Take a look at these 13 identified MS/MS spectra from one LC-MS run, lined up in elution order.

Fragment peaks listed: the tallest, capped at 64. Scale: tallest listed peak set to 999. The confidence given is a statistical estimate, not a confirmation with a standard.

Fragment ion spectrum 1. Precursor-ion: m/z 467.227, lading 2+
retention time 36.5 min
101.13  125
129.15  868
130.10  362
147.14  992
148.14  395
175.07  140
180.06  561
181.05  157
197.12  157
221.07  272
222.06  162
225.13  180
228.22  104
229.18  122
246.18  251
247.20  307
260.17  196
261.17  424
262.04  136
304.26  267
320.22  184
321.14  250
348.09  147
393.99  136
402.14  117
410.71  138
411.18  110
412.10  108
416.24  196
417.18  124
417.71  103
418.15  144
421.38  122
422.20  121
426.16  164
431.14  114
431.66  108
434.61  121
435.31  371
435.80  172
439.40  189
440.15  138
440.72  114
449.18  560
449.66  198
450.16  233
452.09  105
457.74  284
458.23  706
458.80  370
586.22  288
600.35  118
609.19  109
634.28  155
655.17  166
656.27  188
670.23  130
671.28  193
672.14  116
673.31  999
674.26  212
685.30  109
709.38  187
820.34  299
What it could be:
1. IM(+15.99)SPNNNK, probability 95%
Matched intensity: 35%
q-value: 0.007
Precursor neutral mass: 932.439 Da
Order not shown by the fragments: P4-N7
Marked peaks:
  129.15 y1-H2O
  147.14 y1
  261.17 y2 or b2
  320.22 a3
  348.09 b3
  410.71 y7(2+)
  458.23 parent-H2O(2+)
  586.22 y5
  656.27 b6-NH3 or y6-NH3
  673.31 y6
  674.26 y6 iso1
  820.34 y7

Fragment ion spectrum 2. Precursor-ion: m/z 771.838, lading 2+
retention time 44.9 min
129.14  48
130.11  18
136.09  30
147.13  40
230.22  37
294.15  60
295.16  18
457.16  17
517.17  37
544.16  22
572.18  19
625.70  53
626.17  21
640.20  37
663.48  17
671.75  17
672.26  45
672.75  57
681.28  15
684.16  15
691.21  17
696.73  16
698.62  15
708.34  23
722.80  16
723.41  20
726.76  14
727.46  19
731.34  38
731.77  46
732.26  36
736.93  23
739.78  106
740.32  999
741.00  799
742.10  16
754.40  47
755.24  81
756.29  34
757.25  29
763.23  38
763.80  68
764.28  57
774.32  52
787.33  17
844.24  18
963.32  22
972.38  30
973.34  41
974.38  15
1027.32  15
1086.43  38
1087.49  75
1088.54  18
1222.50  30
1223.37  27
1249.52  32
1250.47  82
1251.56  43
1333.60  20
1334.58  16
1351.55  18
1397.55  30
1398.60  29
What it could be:
1. AEC(+57.02)RPAASENYM(+15.99)K, probability 90%
Matched intensity: 9%
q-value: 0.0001
Precursor neutral mass: 1541.661 Da
Order not shown by the fragments: A1-R4, P5-E9
Marked peaks:
  129.14 y1-H2O
  136.09 immonium Y
  147.13 y1
  294.15 y2
  457.16 y3
  517.17 b4
  972.38 b9
  1086.43 b10
  1249.52 b11

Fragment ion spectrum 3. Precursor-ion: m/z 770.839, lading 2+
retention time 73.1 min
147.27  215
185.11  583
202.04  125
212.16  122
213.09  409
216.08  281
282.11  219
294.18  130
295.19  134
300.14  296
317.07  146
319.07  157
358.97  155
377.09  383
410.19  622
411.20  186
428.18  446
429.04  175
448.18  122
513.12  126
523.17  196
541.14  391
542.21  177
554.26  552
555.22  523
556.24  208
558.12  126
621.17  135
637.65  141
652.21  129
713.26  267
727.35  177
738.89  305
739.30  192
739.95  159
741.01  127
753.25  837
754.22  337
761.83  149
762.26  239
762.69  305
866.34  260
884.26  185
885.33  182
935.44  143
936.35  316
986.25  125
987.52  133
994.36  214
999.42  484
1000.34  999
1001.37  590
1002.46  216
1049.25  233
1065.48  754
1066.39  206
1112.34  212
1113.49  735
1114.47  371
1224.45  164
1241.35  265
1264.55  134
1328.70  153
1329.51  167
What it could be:
1. C(+57.02)SEVAQLTEGM(+15.99)SGR, probability 98%
Matched intensity: 32%
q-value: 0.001
Precursor neutral mass: 1539.663 Da
Order not shown by the fragments: C1-E3, G10-M11, S12-R14
Marked peaks:
  319.07 y3
  358.97 b3-H2O
  377.09 b3
  448.18 a4 or y4-H2O
  523.17 y5
  652.21 y6
  753.25 y7
  754.22 y7 iso1
  761.83 parent-H2O(2+)
  762.69 parent-NH3(2+)
  866.34 y8
  994.36 y9
  1000.34 b9-H2O
  1001.37 b9-H2O iso1
  1065.48 y10
  1066.39 y10 iso1

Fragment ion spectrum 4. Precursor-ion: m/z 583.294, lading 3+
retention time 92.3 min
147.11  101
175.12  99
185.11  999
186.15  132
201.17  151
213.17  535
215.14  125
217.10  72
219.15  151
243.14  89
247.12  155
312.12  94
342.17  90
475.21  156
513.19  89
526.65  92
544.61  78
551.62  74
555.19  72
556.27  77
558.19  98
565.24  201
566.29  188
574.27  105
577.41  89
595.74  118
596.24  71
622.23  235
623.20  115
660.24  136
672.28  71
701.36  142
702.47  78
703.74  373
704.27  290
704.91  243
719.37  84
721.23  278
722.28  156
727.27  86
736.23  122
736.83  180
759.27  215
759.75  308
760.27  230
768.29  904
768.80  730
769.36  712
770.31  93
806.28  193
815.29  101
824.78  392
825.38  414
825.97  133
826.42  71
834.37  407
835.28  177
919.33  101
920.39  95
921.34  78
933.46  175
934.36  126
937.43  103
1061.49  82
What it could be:
1. VLESEEQVLVM(+15.99)YHR, probability 99%
Matched intensity: 47%
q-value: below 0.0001
Precursor neutral mass: 1746.860 Da
Order not shown by the fragments: none
Marked peaks:
  175.12 y1
  185.11 a2
  213.17 b2
  312.12 y2
  342.17 b3
  475.21 y3
  558.19 b5
  577.41 parent-H2O(3+)
  595.74 y9(2+)
  622.23 y4
  623.20 y4 iso1
  660.24 y10(2+)
  703.74 y11(2+)
  721.23 y5
  722.28 y5 iso1
  768.29 y12(2+)
  815.29 b7
  825.38 y13(2+)
  834.37 y6
  835.28 y6 iso1
  933.46 y7
  934.36 y7 iso1
  1061.49 y8

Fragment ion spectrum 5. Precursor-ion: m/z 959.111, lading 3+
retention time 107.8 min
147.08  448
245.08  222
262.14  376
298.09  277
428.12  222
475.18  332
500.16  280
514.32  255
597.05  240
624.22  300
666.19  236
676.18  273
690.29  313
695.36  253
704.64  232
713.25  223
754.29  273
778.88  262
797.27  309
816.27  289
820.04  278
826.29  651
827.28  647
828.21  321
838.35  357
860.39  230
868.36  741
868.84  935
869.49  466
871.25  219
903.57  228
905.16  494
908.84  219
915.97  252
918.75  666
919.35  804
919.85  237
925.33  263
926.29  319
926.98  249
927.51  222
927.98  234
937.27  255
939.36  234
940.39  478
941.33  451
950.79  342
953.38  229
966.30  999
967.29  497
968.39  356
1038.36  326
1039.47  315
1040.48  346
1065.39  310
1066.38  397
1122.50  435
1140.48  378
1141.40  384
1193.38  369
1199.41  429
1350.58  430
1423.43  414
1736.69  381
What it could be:
1. LPADSENVLVTPSQDDQVEM(+15.99)SQNVDK with an M+1 precursor, probability 90%
Matched intensity: 37%
Precursor neutral mass: 2874.311 Da (M+1 peak)
Order not shown by the fragments: L1-V8, S13-Q14, E19-M20, S21-Q22, N23-V24
Marked peaks:
  147.08 y1
  245.08 y2-NH3
  262.14 y2
  475.18 y4
  597.05 y10(2+)
  690.29 y6
  820.04 y14(2+)
  826.29 b8
  868.84 y15(2+)
  905.16 b17(2+)
  919.35 y16(2+)
  939.36 b9
  966.30 y8
  967.29 y8 iso1
  1038.36 b10
  1065.39 y9
  1122.50 b11-NH3 or y20-H2O(2+)
  1193.38 y10
  1423.43 y12

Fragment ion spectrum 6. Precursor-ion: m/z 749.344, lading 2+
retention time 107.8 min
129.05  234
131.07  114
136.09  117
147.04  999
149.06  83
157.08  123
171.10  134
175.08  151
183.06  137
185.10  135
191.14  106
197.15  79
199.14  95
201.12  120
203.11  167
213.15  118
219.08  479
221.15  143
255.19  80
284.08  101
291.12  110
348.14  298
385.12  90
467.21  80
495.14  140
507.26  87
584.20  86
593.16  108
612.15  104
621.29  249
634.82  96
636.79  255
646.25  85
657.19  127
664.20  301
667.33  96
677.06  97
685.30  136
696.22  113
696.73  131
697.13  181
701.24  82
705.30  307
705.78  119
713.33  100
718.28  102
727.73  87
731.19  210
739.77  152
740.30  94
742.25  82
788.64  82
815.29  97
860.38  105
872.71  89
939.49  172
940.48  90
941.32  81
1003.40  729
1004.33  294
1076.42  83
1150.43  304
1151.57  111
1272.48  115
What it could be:
1. M(+15.99)AEFPLEPM(+15.99)LC(+57.02)K, probability 99%
Matched intensity: 43%
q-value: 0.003
Precursor neutral mass: 1496.673 Da
Order not shown by the fragments: M1-A2, P5-L6, P8-C11
Marked peaks:
  129.05 y1-H2O
  147.04 y1
  219.08 b2
  348.14 b3
  467.21 a4
  495.14 b4
  646.25 y5-H2O
  664.20 y5
  705.30 b6
  740.30 parent-H2O(2+)
  1003.40 y8
  1004.33 y8 iso1
  1150.43 y9
  1151.57 y9 iso1

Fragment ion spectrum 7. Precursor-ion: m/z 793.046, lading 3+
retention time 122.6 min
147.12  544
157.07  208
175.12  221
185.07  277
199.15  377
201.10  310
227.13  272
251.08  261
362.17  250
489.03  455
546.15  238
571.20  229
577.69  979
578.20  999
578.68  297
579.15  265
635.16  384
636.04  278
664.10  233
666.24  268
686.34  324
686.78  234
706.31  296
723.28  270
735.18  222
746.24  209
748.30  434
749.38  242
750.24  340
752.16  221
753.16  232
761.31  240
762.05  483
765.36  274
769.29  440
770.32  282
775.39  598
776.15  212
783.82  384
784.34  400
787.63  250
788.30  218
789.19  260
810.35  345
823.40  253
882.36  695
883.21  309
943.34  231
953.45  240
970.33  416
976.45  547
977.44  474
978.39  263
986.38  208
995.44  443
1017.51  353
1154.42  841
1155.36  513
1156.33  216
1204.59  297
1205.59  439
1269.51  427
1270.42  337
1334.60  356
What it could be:
1. YSQVQYILLDPSC(+57.02)SGSGM(+15.99)LSR, probability 99%
Matched intensity: 43%
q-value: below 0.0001
Precursor neutral mass: 2376.116 Da
Order not shown by the fragments: Y1-S2, Q3-Y6, P11-S12, S16-S20
Marked peaks:
  157.07 y1-H2O
  175.12 y1
  251.08 b2
  362.17 y7(2+) or b3-NH3
  578.20 y11(2+)
  635.16 y12(2+)
  666.24 y6
  706.31 y7-NH3
  723.28 y7
  748.30 y14(2+)
  769.29 b6
  770.32 b6 iso1
  775.39 b13-H2O(2+)
  784.34 b13(2+)
  810.35 y8
  882.36 b7
  883.21 b7 iso1
  970.33 y9
  995.44 b8
  1154.42 y11
  1155.36 y11 iso1
  1269.51 y12
  1270.42 y12 iso1

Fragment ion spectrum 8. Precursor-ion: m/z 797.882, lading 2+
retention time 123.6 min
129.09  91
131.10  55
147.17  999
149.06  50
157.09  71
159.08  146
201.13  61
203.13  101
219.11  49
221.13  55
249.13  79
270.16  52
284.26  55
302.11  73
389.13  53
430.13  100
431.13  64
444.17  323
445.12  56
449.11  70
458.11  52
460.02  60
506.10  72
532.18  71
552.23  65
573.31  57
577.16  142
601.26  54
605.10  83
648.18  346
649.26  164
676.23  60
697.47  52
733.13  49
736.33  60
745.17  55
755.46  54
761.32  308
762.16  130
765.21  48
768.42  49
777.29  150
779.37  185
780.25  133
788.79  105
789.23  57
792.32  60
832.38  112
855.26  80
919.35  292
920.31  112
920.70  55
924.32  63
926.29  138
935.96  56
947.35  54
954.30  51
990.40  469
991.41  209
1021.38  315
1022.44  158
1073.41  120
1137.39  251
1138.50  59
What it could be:
1. GVDWFASAIGM(+15.99)PAEK, probability 99%
Matched intensity: 60%
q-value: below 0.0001
Precursor neutral mass: 1593.749 Da
Order not shown by the fragments: G1-V2, D3-W4, G10-M11, P12-E14
Marked peaks:
  129.09 a2 or y1-H2O
  147.17 y1
  157.09 b2
  159.08 immonium W
  430.13 a4
  444.17 y4
  445.12 y4 iso1
  458.11 b4
  577.16 a5
  605.10 b5
  648.18 y6
  649.26 y6 iso1
  676.23 b6
  745.17 b7-H2O
  761.32 y7
  762.16 y7 iso1
  788.79 parent-H2O(2+)
  832.38 y8
  919.35 y9
  920.31 y9 iso1
  947.35 b9
  990.40 y10
  991.41 y10 iso1
  1137.39 y11
  1138.50 y11 iso1

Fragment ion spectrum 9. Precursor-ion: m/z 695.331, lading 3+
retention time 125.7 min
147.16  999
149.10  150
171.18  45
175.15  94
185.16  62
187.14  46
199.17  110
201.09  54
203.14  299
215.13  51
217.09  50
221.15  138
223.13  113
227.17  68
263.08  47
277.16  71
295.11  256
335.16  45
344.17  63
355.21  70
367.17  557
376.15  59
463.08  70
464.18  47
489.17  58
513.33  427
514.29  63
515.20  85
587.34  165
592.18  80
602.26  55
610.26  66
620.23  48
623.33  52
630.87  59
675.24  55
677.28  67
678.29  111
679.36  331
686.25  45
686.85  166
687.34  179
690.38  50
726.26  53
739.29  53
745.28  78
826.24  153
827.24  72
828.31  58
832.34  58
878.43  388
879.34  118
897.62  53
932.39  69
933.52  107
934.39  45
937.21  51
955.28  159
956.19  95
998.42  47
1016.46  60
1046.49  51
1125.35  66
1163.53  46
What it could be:
1. LLQFQDLTGIESM(+15.99)EQC(+57.02)R, probability 90%
Matched intensity: 19%
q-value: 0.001
Precursor neutral mass: 2082.971 Da
Order not shown by the fragments: F4-D6, L7-T8
Marked peaks:
  175.15 y1
  199.17 a2
  227.17 b2
  335.16 y2
  355.21 b3
  463.08 y3
  592.18 y4
  602.26 a5
  739.29 y5
  745.28 b6
  826.24 y6
  827.24 y6 iso1
  937.21 y7-H2O
  955.28 y7
  956.19 y7 iso1
  998.42 b9-H2O
  1016.46 b9
  1125.35 y9

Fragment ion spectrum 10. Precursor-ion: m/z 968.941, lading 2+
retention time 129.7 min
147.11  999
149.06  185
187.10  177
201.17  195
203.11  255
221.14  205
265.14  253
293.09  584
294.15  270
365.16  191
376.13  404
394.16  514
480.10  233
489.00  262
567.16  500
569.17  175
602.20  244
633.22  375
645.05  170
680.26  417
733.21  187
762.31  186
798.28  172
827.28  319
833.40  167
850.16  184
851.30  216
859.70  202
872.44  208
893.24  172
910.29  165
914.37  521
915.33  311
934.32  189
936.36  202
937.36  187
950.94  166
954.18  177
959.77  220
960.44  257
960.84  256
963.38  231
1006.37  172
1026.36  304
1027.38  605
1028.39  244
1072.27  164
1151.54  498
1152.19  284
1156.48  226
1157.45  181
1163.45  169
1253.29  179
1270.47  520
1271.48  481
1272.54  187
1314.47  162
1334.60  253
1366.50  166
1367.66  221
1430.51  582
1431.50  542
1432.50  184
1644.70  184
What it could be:
1. YETLC(+57.02)NELSFLSDAM(+15.99)K, probability 99%
Matched intensity: 54%
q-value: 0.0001
Precursor neutral mass: 1935.867 Da
Order not shown by the fragments: Y1-E2, A14-M15
Marked peaks:
  147.11 y1
  265.14 a2
  293.09 b2
  365.16 y3
  376.13 b3-H2O
  394.16 b3
  480.10 y4
  489.00 b4-H2O
  567.16 y5
  680.26 y6
  827.28 y7
  893.24 b7-NH3
  910.29 b7
  914.37 y8
  915.33 y8 iso1
  959.77 parent-H2O(2+)
  1006.37 b8-NH3
  1027.38 y9
  1028.39 y9 iso1
  1156.48 y10
  1157.45 y10 iso1
  1270.47 y11
  1271.48 y11 iso1
  1430.51 y12
  1431.50 y12 iso1
  1644.70 y14

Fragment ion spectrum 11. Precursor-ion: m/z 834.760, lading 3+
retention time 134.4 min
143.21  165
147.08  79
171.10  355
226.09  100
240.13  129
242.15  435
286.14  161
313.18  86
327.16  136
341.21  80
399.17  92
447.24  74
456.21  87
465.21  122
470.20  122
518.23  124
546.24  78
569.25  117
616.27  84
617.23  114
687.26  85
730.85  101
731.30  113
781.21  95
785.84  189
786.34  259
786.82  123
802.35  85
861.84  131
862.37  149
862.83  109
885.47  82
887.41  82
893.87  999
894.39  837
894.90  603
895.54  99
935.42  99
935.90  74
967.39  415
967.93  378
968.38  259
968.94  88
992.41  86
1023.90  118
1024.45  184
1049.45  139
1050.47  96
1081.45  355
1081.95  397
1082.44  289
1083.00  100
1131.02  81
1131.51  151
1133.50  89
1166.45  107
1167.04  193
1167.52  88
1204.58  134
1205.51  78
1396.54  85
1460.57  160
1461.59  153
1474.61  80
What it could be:
1. AVAVDLFPQTPHC(+57.02)EM(+15.99)LILFER, probability 90%
Matched intensity: 41%
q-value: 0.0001
Precursor neutral mass: 2501.258 Da
Order not shown by the fragments: A1-V2, P8-Q9, P11-L18, F19-R21
Marked peaks:
  143.21 a2
  171.10 b2
  226.09 y3(2+)
  242.15 b3
  286.14 y2-H2O
  313.18 a4
  341.21 b4
  456.21 b5
  546.24 y4-H2O
  569.25 b6
  731.30 y11(2+)
  781.21 y12(2+)
  893.87 y14(2+)
  967.39 y15(2+)
  1023.90 y16(2+)
  1049.45 y8-NH3
  1050.47 y8-NH3 iso1
  1081.95 y17(2+)
  1131.51 y18(2+)
  1167.04 y19(2+)
  1460.57 y11
  1461.59 y11 iso1

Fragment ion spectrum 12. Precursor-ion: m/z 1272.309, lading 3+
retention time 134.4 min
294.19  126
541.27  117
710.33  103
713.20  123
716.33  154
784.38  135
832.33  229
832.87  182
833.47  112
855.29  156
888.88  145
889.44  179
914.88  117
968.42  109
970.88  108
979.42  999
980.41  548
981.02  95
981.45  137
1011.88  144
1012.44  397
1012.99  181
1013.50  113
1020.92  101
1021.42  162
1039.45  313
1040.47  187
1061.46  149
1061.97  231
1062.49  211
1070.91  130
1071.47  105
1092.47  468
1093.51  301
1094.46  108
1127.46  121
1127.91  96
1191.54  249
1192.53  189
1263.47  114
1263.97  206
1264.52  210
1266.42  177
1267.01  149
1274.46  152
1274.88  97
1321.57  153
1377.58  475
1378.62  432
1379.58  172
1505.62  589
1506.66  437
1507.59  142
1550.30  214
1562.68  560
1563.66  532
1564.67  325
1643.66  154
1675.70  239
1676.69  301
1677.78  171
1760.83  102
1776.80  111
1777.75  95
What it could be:
1. LGTIRPSSTVM(+15.99)NM(+15.99)NEIYTVLGQGEVLPTAFEASEK, probability 90%
Matched intensity: 60%
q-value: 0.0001
Precursor neutral mass: 3813.905 Da
Order not shown by the fragments: L1-R5, P6-V10, M11-E15, G23-E24, P27-A29, F30-K35
Marked peaks:
  541.27 b5
  710.33 y6
  784.38 a8
  832.33 b15(2+)
  888.88 b16(2+)
  970.88 b17(2+)
  979.42 y9
  980.41 y9 iso1
  1012.44 b10
  1021.42 b18(2+)
  1061.46 b19-H2O(2+)
  1070.91 b19(2+)
  1092.47 y10
  1093.51 y10 iso1
  1127.46 b20(2+)
  1191.54 y11
  1192.53 y11 iso1
  1266.42 parent-H2O(3+)
  1377.58 y13
  1378.62 y13 iso1
  1505.62 y14
  1506.66 y14 iso1
  1562.68 y15
  1563.66 y15 iso1
  1675.70 y16
  1676.69 y16 iso1
  1776.80 b16
  1777.75 b16 iso1

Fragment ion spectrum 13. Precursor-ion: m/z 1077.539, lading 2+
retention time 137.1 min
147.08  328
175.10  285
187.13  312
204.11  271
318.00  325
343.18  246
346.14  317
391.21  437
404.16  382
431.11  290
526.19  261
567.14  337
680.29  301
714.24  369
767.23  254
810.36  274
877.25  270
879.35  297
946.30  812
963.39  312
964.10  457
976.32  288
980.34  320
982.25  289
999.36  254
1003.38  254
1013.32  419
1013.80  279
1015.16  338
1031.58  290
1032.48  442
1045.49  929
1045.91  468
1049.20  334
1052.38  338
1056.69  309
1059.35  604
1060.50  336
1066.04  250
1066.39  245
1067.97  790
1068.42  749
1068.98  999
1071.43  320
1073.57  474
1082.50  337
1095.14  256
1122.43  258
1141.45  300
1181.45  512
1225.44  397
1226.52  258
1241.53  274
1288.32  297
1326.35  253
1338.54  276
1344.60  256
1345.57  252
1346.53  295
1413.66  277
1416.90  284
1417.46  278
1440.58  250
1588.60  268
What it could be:
1. FGIIC(+57.02)M(+15.99)EDLIHEIYTVGK, probability 99%
Matched intensity: 25%
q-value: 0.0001
Precursor neutral mass: 2153.063 Da
Order not shown by the fragments: F1-I3, C5-D8, H11-E12, T15-V16
Marked peaks:
  147.08 y1
  204.11 y2
  318.00 b3
  404.16 y4
  431.11 b4
  567.14 y5
  680.29 y6
  946.30 y8
  964.10 b8-H2O
  982.25 b8
  1059.35 y9
  1060.50 y9 iso1
  1068.42 parent-H2O(2+)
  1095.14 b9

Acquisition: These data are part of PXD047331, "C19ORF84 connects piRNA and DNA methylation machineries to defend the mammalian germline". The sample was obtained from Mus musculus. The digesting enzyme was trypsin. Measured on Orbitrap Fusion Lumos (HCD). Fragments were measured at unit resolution, so match them within 0.5 m/z.